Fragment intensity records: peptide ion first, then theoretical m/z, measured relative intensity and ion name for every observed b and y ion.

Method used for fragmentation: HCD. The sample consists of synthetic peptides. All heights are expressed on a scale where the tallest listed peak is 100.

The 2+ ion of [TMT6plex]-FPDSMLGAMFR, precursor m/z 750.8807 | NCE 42
```text
175.12	46 <y1>
322.19	7 <y2>
377.24	100 <b1>
453.23	4 <y3>
524.26	3 <y4>
581.29	9 <y5>
589.32	22 <b3>
676.35	16 <b4>
694.37	8 <y6>
807.39	23 <b5>
825.41	6 <y7>
912.44	52 <y8>
920.47	4 <b6>
977.50	13 <b7>
1027.47	6 <y9>
1048.53	7 <b8>
1124.52	25 <y10>
```

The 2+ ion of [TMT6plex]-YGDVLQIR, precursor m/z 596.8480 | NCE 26
```text
175.12	43 <y1>
288.20	4 <y2>
393.23	14 <b1>
416.26	3 <y3>
529.35	3 <y4>
565.28	97 <b3>
628.41	100 <y5>
664.35	26 <b4>
743.44	4 <y6>
777.43	25 <b5>
800.46	20 <y7>
905.49	38 <b6>
1018.58	25 <b7>
```

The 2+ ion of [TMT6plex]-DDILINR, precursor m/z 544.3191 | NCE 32
```text
175.12	90 <y1>
289.16	5 <y2>
345.20	16 <b1>
402.25	5 <y3>
460.22	59 <b2>
515.33	8 <y4>
573.31	47 <b3>
628.41	72 <y5>
686.39	100 <b4>
743.44	32 <y6>
799.48	54 <b5>
913.52	44 <b6>
```

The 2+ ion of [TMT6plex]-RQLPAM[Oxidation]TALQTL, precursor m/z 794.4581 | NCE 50
```text
132.10	45 <y1>
233.15	22 <y2>
386.27	100 <b1>
471.77	43 <b6^2+>
514.33	37 <b2>
522.30	8 <b7^2+>
557.82	2 <b8^2+>
627.41	31 <b3>
724.47	14 <b4>
795.50	55 <b5>
942.54	4 <b6>
```

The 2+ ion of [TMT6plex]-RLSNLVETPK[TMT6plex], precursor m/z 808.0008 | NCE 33
```text
376.28	25 <y1>
386.27	24 <b1>
473.33	100 <y2>
521.32	8 <b7^2+>
574.38	47 <y3>
700.43	11 <b4>
703.42	19 <y4>
802.49	11 <y5>
813.51	8 <b5>
912.58	10 <b6>
915.57	15 <y6>
1041.63	41 <b7>
1116.65	6 <y8>
1142.67	26 <b8>
1229.73	11 <y9>
```

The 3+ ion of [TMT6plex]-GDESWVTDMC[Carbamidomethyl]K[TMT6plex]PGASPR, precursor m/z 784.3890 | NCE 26
```text
175.12	18 <y1>
272.17	8 <y2>
287.19	4 <b1>
359.20	6 <y3>
402.22	21 <b2>
471.29	8 <y7^2+>
531.26	17 <b3>
551.31	5 <y8^2+>
584.32	40 <y6>
616.83	100 <y9^2+>
618.29	22 <b4>
674.34	7 <y10^2+>
724.86	9 <y11^2+>
774.40	25 <y12^2+>
804.37	28 <b5>
867.44	5 <y13^2+>
884.43	37 <b11^2+>
903.44	19 <b6>
910.95	13 <y14^2+>
941.57	6 <y7>
961.46	9 <b13^2+>
975.47	12 <y15^2+>
996.98	11 <b14^2+>
1004.49	7 <b7>
1089.02	21 <b16^2+>
1101.60	10 <y8>
1119.52	51 <b8>
1232.64	7 <y9>
1250.56	4 <b9>
1347.67	7 <y10>
1448.72	10 <y11>
```

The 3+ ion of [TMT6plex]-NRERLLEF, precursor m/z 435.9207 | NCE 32
```text
166.09	100 <y1>
250.66	17 <b2^2+>
295.13	3 <y2>
315.18	14 <b3^2+>
344.21	30 <b1>
393.23	21 <b4^2+>
449.77	8 <b5^2+>
481.77	2 <y7^2+>
506.32	8 <b6^2+>
570.84	27 <b7^2+>
629.36	2 <b3>
677.40	6 <y5>
806.44	6 <y6>
```

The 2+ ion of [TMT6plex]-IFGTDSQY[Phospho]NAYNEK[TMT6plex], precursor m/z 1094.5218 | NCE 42
```text
343.25	100 <b1>
376.28	68 <y1>
490.32	33 <b2>
505.32	27 <y2>
547.34	23 <b3>
619.36	33 <y3>
648.39	14 <b4>
763.42	51 <b5>
782.42	20 <y4>
850.45	10 <b6>
853.46	12 <y5>
967.50	6 <y6>
978.51	13 <b7>
```

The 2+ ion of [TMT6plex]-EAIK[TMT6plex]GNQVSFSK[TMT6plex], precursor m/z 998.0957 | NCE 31
```text
376.28	50 <y1>
463.31	50 <y2>
697.41	100 <y4>
818.99	100 <y11^2+>
900.59	50 <b4>
1095.60	50 <y8>
```

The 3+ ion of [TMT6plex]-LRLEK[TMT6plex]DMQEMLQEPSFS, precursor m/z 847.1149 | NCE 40
```text
106.05	1 <y1>
253.12	22 <y2>
340.15	3 <y3>
343.25	2 <b1>
437.20	18 <y4>
499.36	3 <b2>
549.87	4 <b5^2+>
607.39	67 <b6^2+>
672.91	6 <b7^2+>
736.94	23 <b8^2+>
741.48	5 <b4>
801.46	100 <b9^2+>
866.98	57 <b10^2+>
923.52	24 <b11^2+>
987.55	21 <b12^2+>
1052.07	8 <b13^2+>
1213.77	3 <b6>
```

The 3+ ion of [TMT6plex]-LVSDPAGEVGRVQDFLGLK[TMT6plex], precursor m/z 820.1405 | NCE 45
```text
343.25	83 <b1>
376.28	42 <y1>
442.32	32 <b2>
489.36	11 <y2>
529.35	15 <b3>
546.38	38 <y3>
644.38	100 <b4>
655.87	2 <b11^2+>
659.47	15 <y4>
681.41	1 <y10^2+>
730.94	5 <y11^2+>
741.43	3 <b5>
806.53	21 <y5>
812.47	8 <b6>
823.97	1 <y13^2+>
826.94	6 <b14^2+>
869.49	10 <b7>
908.02	21 <y15^2+>
921.56	7 <y6>
998.54	15 <b8>
1049.62	5 <y7>
1058.58	1 <y18^2+>
1097.60	2 <b9>
1148.69	4 <y8>
1154.63	1 <b10>
1304.79	2 <y9>
1815.03	1 <y15>
```